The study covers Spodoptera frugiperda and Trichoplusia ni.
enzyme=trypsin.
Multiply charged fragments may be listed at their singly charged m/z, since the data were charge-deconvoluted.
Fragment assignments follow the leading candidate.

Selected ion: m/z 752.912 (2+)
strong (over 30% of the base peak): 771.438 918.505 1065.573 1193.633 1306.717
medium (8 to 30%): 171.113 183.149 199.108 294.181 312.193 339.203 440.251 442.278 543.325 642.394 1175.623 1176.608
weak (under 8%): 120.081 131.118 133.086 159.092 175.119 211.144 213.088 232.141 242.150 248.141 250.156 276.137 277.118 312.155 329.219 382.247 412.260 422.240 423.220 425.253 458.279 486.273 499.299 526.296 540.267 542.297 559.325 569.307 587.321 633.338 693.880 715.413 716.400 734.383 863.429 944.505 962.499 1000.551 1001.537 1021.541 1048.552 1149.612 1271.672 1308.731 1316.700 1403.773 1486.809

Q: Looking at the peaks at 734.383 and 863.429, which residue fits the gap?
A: Here the gap is 129.046, a match for glutamate (E) with its residue mass of 129.043.

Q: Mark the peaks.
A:
  175.119 y1
  232.141 y2
  442.278 y4
  543.325 y5
  642.394 y6
  771.438 y7
  918.505 y8
  1065.573 y9
  1193.633 y10
  1306.717 y11
  1403.773 y12
  199.108 b2
  312.193 b3
  440.251 b4
  587.321 b5
  734.383 b6
  863.429 b7
  962.499 b8
  425.253 y4-NH3
  526.296 y5-NH3
  1048.552 y9-NH3
  1175.623 y10-H2O
  1176.608 y10-NH3
  693.880 y12-NH3^2
  294.181 b3-H2O
  422.240 b4-H2O
  423.220 b4-NH3
  569.307 b5-H2O
  171.113 a2
  559.325 a5
  183.149 int(PL-CO)
  211.144 int(PL)
  242.150 int(LQ)
  248.141 int(QF-CO)
  276.137 int(QF)
  277.118 int(FE)
  339.203 int(PLQ)
  486.273 int(PLQF)
  633.338 int(PLQFF)
  120.081 imm. F

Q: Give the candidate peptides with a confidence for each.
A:
* TPLQFFEVTPIGR [99%]

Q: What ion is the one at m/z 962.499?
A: m/z 962.499 is due to b8, that is, the first 8 residues (TPLQFFEV), charge 1+.

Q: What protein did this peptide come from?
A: ABC-type glutathione-S-conjugate transporter (LOC113497342, A0A7E5VWF3, Trichoplusia ni), residues 1049 to 1061 (not unique: other genes encoding it, 1).